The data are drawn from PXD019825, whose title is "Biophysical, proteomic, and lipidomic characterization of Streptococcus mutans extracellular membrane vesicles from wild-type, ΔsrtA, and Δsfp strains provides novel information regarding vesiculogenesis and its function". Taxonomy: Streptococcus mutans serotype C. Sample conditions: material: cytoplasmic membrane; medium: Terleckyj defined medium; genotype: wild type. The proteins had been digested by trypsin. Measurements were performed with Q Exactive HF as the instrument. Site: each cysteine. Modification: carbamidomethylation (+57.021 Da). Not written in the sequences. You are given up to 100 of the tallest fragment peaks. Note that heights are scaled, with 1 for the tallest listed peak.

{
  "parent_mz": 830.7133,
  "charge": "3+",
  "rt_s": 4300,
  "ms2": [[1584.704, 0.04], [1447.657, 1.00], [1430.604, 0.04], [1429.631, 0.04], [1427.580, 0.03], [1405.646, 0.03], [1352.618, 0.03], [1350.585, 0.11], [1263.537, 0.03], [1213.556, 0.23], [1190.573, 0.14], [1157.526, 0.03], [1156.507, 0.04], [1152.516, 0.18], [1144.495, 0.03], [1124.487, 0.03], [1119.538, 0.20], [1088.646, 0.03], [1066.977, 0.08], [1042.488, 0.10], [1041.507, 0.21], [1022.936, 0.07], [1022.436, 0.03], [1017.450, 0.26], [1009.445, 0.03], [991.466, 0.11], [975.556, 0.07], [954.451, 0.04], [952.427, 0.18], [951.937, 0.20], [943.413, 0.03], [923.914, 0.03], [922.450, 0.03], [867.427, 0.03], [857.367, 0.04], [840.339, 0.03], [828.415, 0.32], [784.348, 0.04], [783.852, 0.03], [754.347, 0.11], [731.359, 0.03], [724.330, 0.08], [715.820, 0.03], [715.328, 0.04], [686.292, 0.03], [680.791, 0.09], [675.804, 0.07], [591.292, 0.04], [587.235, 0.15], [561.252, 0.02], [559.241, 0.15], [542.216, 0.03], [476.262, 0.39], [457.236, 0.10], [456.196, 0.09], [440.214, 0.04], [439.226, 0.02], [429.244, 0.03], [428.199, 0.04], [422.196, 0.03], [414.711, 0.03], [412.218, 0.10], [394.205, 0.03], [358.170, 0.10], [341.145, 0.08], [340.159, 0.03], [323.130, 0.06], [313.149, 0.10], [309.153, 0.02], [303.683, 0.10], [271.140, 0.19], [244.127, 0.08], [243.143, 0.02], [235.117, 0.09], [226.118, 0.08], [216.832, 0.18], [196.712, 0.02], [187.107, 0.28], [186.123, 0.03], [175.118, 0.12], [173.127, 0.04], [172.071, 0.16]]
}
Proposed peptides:
1) SVGNVMGNFHPHGDSSIYDAMVR (confidence 99%)
Modifications: none
Elemental formula: C106H160N32O34S2
Monoisotopic mass: 2489.1216 Da
Intensity explained: 62%
Protein's organism: Streptococcus mutans
Measured neutral mass: 2489.118 Da
Peaks accounted for: 172.071 internal GN, 175.118 y1, 187.107 b2, 226.118 b3-H2O, 235.117 internal HP, 244.127 b3, 271.140 internal VGN, 340.159 b4-H2O, 341.145 b4-NH3, 358.170 b4, 429.244 a5, 439.226 b5-H2O, 440.214 b5-NH3, 456.196 internal GNFH, 457.236 b5, 476.262 y4, 591.292 y5, 675.804 y12 2+, 715.328 y13-H2O 2+, 715.820 y13-NH3 2+, 724.330 y13 2+, 754.347 y6, 783.852 y14-H2O 2+, 784.348 y14-NH3 2+, 867.427 y7, 943.413 y17-NH3 2+, 951.937 y17 2+, 954.451 y8, 1017.450 y18 2+, 1041.507 y9, 1066.977 y19 2+, 1152.516 y21 2+, 1156.507 y10, 1213.556 y11, 1350.585 y12, 1429.631 y13-H2O, 1430.604 y13-NH3, 1447.657 y13, 1584.704 y14